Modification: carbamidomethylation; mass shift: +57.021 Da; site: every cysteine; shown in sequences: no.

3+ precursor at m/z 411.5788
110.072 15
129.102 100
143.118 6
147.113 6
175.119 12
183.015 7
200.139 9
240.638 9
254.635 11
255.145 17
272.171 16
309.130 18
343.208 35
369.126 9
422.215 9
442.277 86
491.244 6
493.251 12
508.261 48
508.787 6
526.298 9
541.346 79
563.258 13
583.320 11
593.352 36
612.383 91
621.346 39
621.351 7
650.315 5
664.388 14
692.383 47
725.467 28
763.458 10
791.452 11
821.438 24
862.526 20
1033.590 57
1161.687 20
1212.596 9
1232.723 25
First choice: AKNGHLAVVAPR (confidence 0.99)
PTMs: none
Error: -0.3 ppm
Intensity explained: 76%
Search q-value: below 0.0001
Source protein: Unconventional myosin-Ic (MYO1C, O00159)
Precursor neutral mass: 1231.715 Da
Order taken from the database: N3-G4
Peak labels: y1 (175.119) | y2 (272.171) | y3 (343.208) | y4 (442.277) | y5 (541.346) | y6 (612.383) | y7 (725.467) | y8 (862.526) | y10 (1033.590) | y11 (1161.687) | b2 (200.139) | b5 (508.261) | b5 2+ (254.635) | b6 (621.346) | b7 (692.383) | b8 (791.452) | y2-NH3 (255.145) | y10-NH3 2+ (508.787) | a6 (593.352) | a7 (664.388) | a8 (763.458) | parent (1232.723) | internal-NGH (309.130) | internal-NGHL (422.215) | immonium H (110.072)

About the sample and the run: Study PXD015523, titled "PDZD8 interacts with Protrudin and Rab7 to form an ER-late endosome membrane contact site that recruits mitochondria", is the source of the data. The specimen is from Homo sapiens. Sample conditions: strain: HCT116; material: cells; treatment: DSP crosslinking; extract: immunoprecipitation, on-bead tryptic digest. Protein digestion was performed with trypsin. Analysis was carried out on Q Exactive Plus. Fragment peaks have been charge-reduced to 1+ wherever their charge could be determined.